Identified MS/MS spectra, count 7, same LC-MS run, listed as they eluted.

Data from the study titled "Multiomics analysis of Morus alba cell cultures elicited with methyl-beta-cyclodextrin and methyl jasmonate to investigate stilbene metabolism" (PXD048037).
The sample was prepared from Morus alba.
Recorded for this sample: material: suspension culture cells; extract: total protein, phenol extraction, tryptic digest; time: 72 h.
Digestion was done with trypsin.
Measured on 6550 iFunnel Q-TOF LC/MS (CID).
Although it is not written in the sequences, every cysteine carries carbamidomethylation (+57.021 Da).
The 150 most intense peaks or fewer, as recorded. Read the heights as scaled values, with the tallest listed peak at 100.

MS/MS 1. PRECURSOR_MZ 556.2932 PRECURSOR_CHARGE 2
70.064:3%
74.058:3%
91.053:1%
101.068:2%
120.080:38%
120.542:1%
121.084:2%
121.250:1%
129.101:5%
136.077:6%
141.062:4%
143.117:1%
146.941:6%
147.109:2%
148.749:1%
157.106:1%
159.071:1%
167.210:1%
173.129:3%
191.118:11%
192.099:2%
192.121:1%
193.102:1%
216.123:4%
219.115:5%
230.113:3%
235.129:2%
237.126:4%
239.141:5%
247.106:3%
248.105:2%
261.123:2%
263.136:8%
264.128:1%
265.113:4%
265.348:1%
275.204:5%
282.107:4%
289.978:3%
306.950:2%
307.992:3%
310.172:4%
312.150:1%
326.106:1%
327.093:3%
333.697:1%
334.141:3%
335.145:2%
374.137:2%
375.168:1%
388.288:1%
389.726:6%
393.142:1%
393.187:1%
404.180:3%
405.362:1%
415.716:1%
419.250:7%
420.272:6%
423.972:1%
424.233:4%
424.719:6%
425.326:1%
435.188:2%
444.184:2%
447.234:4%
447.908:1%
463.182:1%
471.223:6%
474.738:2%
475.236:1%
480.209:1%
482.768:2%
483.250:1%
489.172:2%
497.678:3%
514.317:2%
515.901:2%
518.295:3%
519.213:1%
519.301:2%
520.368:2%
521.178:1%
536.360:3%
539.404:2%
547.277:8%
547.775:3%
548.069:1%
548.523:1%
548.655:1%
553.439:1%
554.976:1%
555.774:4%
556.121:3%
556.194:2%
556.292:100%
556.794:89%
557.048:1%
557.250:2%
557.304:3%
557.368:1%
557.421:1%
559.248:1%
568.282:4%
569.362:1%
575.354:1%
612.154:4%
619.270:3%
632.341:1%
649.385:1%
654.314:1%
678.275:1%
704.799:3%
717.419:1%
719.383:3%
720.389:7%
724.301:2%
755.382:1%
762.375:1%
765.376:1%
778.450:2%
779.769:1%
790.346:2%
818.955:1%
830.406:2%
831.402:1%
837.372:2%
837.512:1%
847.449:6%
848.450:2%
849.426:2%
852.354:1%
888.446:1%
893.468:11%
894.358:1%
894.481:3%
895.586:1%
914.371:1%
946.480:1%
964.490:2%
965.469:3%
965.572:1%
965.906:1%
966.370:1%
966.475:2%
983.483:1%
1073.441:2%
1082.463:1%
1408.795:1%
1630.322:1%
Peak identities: {"275.204": "y2 +KK", "388.288": "y3 +I", "778.450": "y6 +ENF", "389.726": "y6^2", "893.468": "y7 +D", "447.234": "y7^2", "964.490": "y8 +A", "482.768": "y8^2", "219.115": "b2 +FA", "334.141": "b3 +D", "463.182": "b4 +E", "724.301": "b6 +NF", "837.372": "b7 +I", "965.469": "b8 +K", "129.101": "y1-H2O", "946.480": "y8-H2O", "191.118": "a2", "435.188": "a4", "547.277": "parent-H2O^2", "556.292": "parent^2", "120.080": "imm F", "121.084": "imm F isotope", "192.121": "a2 isotope", "547.775": "parent-H2O^2 isotope", "556.794": "parent^2 isotope"}
Rank 1: FADENFIKK
Est. probability: 90%
Lower-ranked matches: n/a
Error: +0.8 ppm
Backbone bonds with an ion: 7 of 8
Measured neutral mass: 1110.572 Da
Order not fixed by the main ion series: N5-F6

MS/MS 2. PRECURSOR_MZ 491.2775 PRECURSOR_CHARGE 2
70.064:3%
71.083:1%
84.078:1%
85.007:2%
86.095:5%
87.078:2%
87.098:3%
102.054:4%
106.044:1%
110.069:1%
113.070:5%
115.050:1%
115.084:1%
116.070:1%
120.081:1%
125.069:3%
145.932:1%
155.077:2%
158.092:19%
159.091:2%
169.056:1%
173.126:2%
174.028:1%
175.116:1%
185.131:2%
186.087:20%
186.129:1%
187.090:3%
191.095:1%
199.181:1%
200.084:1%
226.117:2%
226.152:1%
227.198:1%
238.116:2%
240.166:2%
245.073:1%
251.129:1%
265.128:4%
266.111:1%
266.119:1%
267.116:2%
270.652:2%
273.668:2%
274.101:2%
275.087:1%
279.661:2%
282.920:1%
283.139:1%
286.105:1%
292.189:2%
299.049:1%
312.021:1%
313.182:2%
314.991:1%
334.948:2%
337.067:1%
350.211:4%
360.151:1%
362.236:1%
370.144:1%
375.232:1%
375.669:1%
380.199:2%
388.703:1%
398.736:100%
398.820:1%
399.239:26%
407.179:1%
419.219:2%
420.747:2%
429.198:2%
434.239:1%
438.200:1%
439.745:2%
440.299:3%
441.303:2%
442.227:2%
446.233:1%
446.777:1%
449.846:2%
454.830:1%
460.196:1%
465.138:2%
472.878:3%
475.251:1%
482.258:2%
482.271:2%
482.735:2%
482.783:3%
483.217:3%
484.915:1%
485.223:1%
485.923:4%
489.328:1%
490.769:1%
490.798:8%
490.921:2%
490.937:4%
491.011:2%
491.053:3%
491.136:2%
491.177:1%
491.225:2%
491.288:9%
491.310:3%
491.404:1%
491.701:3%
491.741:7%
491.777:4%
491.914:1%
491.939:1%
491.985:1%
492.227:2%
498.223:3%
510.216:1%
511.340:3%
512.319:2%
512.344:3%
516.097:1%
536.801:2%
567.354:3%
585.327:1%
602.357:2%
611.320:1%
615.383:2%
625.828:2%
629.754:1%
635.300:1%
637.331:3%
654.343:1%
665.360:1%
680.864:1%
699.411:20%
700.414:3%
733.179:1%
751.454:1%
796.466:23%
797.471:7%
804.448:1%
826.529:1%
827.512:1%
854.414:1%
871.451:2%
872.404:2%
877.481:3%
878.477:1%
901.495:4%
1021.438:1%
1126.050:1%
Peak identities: {"175.116": "y1 +R", "375.232": "y3 +SL", "602.357": "y5 +NL", "699.411": "y6 +P", "350.211": "y6^2", "796.466": "y7 +P", "398.736": "y7^2", "186.087": "b2 +NA", "283.139": "b3 +P", "380.199": "b4 +P", "585.327": "y5-NH3", "265.128": "b3-H2O", "266.111": "b3-NH3", "158.092": "a2", "482.271": "parent-H2O^2", "70.064": "imm P", "86.095": "imm L/I", "187.090": "b2 isotope", "399.239": "y7^2 isotope", "700.414": "y6 isotope", "797.471": "y7 isotope"}
Rank 1: NAPPNLSLR
Est. probability: 99%
Lower-ranked matches: n/a
Error: +0.1 ppm
Backbone bonds with an ion: 5 of 8
Measured neutral mass: 980.540 Da
Order not fixed by the main ion series: N1-A2, N5-L6, S7-L8

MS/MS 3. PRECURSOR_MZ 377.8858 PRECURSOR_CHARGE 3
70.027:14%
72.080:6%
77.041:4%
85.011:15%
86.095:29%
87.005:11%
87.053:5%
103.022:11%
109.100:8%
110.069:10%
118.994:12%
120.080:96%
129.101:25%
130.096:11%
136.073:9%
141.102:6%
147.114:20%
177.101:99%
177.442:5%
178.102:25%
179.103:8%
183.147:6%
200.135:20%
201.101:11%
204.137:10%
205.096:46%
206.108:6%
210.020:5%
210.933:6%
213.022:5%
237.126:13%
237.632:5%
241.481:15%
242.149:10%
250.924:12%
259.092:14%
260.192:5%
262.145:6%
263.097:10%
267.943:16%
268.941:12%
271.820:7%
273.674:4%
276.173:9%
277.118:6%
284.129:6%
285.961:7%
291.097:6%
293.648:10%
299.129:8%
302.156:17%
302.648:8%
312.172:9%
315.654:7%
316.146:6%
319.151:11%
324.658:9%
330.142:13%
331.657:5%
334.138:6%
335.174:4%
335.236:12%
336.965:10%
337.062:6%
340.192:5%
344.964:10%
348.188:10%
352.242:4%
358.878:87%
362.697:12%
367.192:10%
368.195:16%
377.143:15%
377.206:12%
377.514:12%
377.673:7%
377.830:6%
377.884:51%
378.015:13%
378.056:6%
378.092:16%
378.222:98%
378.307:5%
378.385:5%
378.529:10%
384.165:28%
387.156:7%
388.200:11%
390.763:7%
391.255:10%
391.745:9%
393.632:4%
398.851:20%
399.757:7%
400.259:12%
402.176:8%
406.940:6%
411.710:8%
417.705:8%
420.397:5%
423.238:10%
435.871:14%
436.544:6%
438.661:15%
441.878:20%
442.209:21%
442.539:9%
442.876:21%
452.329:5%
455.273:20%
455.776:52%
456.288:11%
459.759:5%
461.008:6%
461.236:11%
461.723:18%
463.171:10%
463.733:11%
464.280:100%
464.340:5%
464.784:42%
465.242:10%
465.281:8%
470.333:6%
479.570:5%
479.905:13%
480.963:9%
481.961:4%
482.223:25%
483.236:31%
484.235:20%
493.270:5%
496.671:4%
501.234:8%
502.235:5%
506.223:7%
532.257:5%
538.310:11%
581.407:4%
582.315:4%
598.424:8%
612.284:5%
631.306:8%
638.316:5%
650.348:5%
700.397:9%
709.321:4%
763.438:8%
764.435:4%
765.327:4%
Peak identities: {"147.114": "y1 +K", "260.192": "y2 +I", "470.333": "y4 +PL", "598.424": "y5 +K", "335.236": "y6^2 +A", "399.757": "y7^2 +E", "464.280": "y8^2 +E", "358.878": "y9^3 +F", "205.096": "b2 +GF", "334.138": "b3 +E", "331.657": "b6^2 +EAK", "493.270": "b9^2 +PLI", "129.101": "y1-H2O", "581.407": "y5-NH3", "455.273": "y8-H2O^2", "177.101": "a2", "377.884": "parent^3", "86.095": "imm L/I", "120.080": "imm F", "178.102": "a2 isotope", "179.103": "a2 2nd isotope", "464.784": "y8^2 isotope", "465.281": "y8^2 2nd isotope"}
Rank 1: GFEEAKPLIK
Est. probability: 99%
Lower-ranked matches: n/a
Error: +1.8 ppm
Backbone bonds with an ion: 8 of 9
Measured neutral mass: 1130.636 Da
Order not fixed by the main ion series: P7-L8

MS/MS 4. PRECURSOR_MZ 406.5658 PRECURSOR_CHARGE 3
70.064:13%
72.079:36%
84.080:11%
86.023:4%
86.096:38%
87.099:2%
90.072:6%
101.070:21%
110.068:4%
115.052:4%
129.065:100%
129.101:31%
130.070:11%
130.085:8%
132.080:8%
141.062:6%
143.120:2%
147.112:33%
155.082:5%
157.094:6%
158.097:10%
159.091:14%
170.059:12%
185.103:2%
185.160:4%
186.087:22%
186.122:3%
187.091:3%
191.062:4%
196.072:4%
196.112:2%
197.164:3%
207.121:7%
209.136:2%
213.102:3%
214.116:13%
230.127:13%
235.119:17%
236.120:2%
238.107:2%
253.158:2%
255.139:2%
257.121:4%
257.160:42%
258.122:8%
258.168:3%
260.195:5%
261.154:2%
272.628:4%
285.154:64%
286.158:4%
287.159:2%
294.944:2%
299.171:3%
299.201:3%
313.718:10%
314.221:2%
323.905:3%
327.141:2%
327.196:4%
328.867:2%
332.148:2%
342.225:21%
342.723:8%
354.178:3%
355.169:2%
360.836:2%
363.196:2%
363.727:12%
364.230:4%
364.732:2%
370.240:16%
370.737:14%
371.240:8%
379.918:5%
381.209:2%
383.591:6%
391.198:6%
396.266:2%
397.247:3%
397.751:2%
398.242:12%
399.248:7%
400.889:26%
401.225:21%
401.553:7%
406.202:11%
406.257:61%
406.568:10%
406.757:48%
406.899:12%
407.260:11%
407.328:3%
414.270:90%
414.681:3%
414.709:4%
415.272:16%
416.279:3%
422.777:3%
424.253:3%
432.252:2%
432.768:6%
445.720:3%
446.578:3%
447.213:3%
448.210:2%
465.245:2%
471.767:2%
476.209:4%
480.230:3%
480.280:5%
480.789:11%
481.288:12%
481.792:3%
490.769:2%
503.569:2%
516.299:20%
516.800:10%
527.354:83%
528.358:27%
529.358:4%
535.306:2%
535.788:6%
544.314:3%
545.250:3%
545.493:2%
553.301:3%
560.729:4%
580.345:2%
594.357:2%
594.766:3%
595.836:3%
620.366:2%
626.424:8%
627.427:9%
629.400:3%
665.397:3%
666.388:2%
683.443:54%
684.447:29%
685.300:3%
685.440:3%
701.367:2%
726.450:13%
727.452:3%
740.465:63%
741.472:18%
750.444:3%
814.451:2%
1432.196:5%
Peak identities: {"147.112": "y1 +K", "260.195": "y2 +I", "414.270": "y4 +PG", "683.443": "y6 +LR", "342.225": "y6^2", "480.789": "y8^2 +NY", "516.299": "y9^2 +A", "258.122": "b2 +WA", "129.101": "y1-H2O", "130.085": "y1-NH3", "397.247": "y4-NH3", "230.127": "a2", "400.889": "parent-NH3^3", "391.198": "internal NYL", "70.064": "imm P", "84.080": "imm K-NH3", "86.096": "imm L/I", "159.091": "imm W", "87.099": "imm L/I isotope", "342.723": "y6^2 isotope", "401.225": "parent-NH3^3 isotope", "415.272": "y4 isotope", "416.279": "y4 2nd isotope", "481.288": "y8^2 isotope", "481.792": "y8^2 2nd isotope", "516.800": "y9^2 isotope", "684.447": "y6 isotope"}
Rank 1: WANYLRPGIK
Est. probability: 99%
Lower-ranked matches: n/a
Error: +3.2 ppm
Backbone bonds with an ion: 6 of 9
Measured neutral mass: 1216.676 Da
Order not fixed by the main ion series: N3-Y4, L5-R6, P7-G8

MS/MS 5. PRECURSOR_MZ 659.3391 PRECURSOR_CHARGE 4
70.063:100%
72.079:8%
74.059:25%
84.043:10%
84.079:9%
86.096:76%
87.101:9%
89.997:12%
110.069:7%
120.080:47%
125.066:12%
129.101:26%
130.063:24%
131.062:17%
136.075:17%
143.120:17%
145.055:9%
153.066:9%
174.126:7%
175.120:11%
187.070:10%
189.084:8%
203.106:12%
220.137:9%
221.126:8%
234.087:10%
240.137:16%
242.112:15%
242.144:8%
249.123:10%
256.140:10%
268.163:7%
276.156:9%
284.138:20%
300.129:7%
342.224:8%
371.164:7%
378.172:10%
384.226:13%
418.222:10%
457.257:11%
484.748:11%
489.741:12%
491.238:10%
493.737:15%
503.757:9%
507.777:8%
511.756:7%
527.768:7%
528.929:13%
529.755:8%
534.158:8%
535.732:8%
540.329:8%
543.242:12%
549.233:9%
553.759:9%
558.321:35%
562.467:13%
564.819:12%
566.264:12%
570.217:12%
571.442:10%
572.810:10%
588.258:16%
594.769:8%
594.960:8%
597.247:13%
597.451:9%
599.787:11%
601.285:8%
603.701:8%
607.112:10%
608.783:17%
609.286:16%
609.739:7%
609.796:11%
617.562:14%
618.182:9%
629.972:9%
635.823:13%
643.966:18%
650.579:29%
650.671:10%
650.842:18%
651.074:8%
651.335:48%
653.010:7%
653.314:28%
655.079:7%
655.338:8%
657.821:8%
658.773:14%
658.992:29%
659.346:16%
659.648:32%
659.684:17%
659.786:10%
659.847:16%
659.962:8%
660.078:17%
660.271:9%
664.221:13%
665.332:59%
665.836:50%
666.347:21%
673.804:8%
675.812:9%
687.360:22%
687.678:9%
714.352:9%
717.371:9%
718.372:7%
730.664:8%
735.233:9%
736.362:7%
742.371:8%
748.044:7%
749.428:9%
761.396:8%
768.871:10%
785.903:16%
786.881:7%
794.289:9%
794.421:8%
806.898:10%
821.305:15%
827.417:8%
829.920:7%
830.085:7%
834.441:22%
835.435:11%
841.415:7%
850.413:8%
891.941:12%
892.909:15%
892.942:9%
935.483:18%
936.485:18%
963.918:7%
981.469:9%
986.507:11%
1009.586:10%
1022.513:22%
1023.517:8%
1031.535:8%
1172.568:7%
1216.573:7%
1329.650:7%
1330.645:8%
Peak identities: {"74.059": "y1^2 +K", "558.321": "y5", "687.360": "y6 +E", "834.441": "y7 +F", "935.483": "y8 +T", "1022.513": "y9 +S", "511.756": "y9^2", "653.314": "y11^2 +PW", "529.755": "b9^2", "1216.573": "b11 +TG", "608.783": "b11^2", "1329.650": "b12 +I", "665.332": "b12^2", "806.898": "b14^2 +PW", "850.413": "b15^2 +S", "129.101": "y1-H2O", "599.787": "b11-H2O^2", "841.415": "b15-H2O^2", "891.941": "b16-H2O^2", "655.079": "parent-NH3^4", "268.163": "internal GIP", "70.063": "imm P", "72.079": "imm V", "84.043": "imm E-H2O", "84.079": "imm K-NH3", "86.096": "imm L/I", "110.069": "imm H", "120.080": "imm F", "136.075": "imm Y", "87.101": "imm L/I isotope", "609.286": "b11^2 isotope", "665.836": "b12^2 isotope", "936.485": "y8 isotope", "1023.517": "y9 isotope", "1330.645": "b12 isotope"}
Rank 1: KYDAVIHCATGIPWSTFEPNLSK
Est. probability: 90%
Lower-ranked matches: n/a
Error: +12.3 ppm
Backbone bonds with an ion: 9 of 22
Measured neutral mass: 2633.327 Da
Order not fixed by the main ion series: K1-A9, T10-G11, P13-W14, P19-S22

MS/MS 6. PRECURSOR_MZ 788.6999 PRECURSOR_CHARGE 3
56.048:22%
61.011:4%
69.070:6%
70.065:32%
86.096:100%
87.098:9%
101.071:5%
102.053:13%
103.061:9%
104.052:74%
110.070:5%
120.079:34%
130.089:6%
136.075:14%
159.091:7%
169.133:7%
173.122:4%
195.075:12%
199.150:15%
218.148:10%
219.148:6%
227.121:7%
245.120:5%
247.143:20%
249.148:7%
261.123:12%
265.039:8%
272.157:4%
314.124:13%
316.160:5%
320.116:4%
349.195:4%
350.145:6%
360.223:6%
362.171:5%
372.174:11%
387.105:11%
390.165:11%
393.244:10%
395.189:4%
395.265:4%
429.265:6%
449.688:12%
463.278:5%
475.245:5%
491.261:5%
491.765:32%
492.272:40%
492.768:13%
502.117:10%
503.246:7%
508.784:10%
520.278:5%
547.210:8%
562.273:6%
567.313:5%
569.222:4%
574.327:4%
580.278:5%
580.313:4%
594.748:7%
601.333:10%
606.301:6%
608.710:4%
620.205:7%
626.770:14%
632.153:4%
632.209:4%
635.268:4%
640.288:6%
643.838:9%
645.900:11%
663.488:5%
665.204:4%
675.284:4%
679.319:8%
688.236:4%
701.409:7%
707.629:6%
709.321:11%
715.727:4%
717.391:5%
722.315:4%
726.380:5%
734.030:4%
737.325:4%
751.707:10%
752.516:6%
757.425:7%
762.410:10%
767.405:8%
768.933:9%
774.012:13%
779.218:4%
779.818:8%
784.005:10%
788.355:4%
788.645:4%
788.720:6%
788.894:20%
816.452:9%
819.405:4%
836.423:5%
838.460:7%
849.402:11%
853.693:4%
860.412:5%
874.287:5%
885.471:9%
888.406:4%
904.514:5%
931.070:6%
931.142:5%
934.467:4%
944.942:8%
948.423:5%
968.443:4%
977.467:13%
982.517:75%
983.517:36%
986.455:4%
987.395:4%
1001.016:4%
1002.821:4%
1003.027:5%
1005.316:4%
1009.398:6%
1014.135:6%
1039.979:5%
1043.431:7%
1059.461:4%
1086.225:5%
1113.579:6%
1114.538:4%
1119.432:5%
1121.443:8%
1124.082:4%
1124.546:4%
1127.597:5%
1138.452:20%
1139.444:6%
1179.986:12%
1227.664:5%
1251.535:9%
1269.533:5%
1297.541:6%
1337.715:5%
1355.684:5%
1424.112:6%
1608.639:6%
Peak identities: {"393.244": "y3 +FVK", "885.471": "y7", "982.517": "y8 +P", "491.765": "y8^2", "1113.579": "y9 +M", "1355.684": "y11 +EL", "1059.461": "y17^2", "247.143": "b2 +VF", "360.223": "b3 +I", "491.261": "b4 +M", "606.301": "b5 +D", "1009.398": "b8 +NCE", "1138.452": "b9 +E", "1251.535": "b10 +L", "1608.639": "b13 +MPE", "1121.443": "b9-NH3", "219.148": "a2", "372.174": "internal EEL", "390.165": "internal PEY", "503.246": "internal PEYL", "70.065": "imm P", "86.096": "imm L/I", "104.052": "imm M", "120.079": "imm F", "136.075": "imm Y", "983.517": "y8 isotope"}
Rank 1: VFIMDNCEELMPEYLSFVK
Est. probability: 99%
Lower-ranked matches: n/a
Error: -4.6 ppm
Backbone bonds with an ion: 11 of 18
Measured neutral mass: 2363.078 Da
Order not fixed by the main ion series: V1-F2, N6-E8, Y14-S16, F17-K19

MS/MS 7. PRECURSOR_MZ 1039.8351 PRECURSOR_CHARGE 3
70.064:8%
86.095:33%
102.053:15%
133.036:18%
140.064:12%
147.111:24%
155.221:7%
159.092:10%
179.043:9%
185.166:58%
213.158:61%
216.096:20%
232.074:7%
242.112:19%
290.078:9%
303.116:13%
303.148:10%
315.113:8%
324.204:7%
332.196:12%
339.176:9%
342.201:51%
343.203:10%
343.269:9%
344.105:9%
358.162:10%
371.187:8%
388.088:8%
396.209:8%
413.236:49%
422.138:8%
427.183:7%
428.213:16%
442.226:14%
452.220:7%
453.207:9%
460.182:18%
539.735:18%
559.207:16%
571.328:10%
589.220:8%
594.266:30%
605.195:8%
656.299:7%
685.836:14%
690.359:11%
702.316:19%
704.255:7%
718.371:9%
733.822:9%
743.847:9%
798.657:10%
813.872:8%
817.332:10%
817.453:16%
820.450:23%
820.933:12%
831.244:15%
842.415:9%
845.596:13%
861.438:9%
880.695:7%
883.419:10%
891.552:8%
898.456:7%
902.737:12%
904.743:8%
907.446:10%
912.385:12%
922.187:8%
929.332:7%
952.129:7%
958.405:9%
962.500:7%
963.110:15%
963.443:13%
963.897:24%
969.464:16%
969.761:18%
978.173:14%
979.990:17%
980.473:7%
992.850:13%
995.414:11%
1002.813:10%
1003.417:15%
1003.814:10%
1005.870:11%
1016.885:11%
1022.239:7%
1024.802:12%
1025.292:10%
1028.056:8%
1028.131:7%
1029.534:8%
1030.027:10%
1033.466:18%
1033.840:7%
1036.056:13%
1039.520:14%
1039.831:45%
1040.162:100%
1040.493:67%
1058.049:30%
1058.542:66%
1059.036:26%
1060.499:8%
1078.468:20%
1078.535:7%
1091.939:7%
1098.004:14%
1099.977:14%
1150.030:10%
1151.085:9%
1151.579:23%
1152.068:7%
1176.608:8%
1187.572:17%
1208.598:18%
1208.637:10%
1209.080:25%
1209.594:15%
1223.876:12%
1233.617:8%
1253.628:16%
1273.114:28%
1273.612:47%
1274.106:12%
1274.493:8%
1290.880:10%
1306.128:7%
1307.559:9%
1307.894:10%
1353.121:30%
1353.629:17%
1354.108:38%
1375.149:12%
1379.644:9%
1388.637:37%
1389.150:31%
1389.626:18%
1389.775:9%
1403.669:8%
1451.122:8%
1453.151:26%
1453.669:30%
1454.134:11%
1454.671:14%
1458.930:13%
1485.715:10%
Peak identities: {"594.266": "y5", "820.450": "y7 +LI", "962.500": "y9 +AA", "1176.608": "y11 +VD", "1233.617": "y12 +G", "685.836": "y13^2 +H", "1485.715": "y14 +D", "842.415": "y16^2 +VV", "979.990": "y18^2 +FQ", "1029.534": "y19^2 +V", "1058.049": "y20^2 +G", "1151.085": "y21^2 +W", "1208.598": "y22^2 +D", "1273.114": "y23^2 +E", "1353.121": "y24^2 +C", "1388.637": "y25^2 +A", "1453.151": "y26^2 +E", "213.158": "b2 +IV", "342.201": "b3 +E", "413.236": "b4 +A", "702.316": "b6 +CE", "817.332": "b7 +D", "1003.417": "b8 +W", "1078.468": "b19^2", "1306.128": "b24^2", "1060.499": "y10-NH3", "1379.644": "y25-H2O^2", "1253.628": "b23-H2O^2", "185.166": "a2", "1033.840": "parent-H2O^3", "1039.831": "parent^3", "442.226": "internal QVVD", "460.182": "internal VEAC", "86.095": "imm L/I", "159.092": "imm W", "343.203": "b3 isotope", "1030.027": "y19^2 isotope", "1040.162": "parent^3 isotope", "1040.493": "parent^3 2nd isotope", "1058.542": "y20^2 isotope", "1059.036": "y20^2 2nd isotope", "1151.579": "y21^2 isotope", "1273.612": "y23^2 isotope", "1274.106": "y23^2 2nd isotope", "1353.629": "y24^2 isotope", "1389.150": "y25^2 isotope"}
Rank 1: IVEACEDWGVFQVVDHGVDAALISNMSR
Est. probability: 99%
Lower-ranked matches: n/a
Error: +4.5 ppm
Backbone bonds with an ion: 18 of 27
Measured neutral mass: 3116.483 Da
Order not fixed by the main ion series: I1-V2, F11-Q12, V18-D19, N25-R28